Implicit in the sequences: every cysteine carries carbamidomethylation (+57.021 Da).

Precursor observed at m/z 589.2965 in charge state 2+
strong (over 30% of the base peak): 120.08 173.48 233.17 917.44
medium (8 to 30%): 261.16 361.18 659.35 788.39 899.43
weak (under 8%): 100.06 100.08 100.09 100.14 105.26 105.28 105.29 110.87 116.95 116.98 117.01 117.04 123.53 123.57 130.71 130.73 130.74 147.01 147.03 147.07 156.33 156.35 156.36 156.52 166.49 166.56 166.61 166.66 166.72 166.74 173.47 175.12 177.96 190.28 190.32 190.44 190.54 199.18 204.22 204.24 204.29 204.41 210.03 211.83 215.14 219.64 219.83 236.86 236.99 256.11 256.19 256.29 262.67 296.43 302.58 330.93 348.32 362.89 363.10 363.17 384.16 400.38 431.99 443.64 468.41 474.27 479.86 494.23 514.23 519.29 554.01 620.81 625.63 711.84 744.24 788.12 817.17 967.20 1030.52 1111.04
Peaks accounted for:
y1: 175.12
y3: 361.18
y4: 474.27
y6: 659.35
y7: 788.39
y8: 917.44
y9: 1030.52
b2: 261.16
y8-18: 899.43
a2: 233.17
imm. F: 120.08
What it could be:
#1 FIEENALGER (confidence 0.99)
Precursor mass error: +0.8 ppm | Intensity explained: 45% | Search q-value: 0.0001 | Source protein: Phosphoenolpyruvate synthase (DVU_2739, Q727W5) | Organism: Nitratidesulfovibrio vulgaris | Observed mass: 1176.578 Da | Residues the ladder does not order: N5-A6, G8-E9

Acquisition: The sample material stems from Nitratidesulfovibrio vulgaris str. Hildenborough. Sample conditions: strain: Hildenborough DSM 644; material: whole cell pellet; treatment: no sulfamethoxazole; dose: 0 µM; medium: hydrogen, acetate, sulfate; time: day 31, late stationary phase; extract: tryptic digest of crude extract. Enzymatic digestion was performed using trypsin. The instrument in this experiment was Orbitrap Fusion; ions were fragmented by HCD.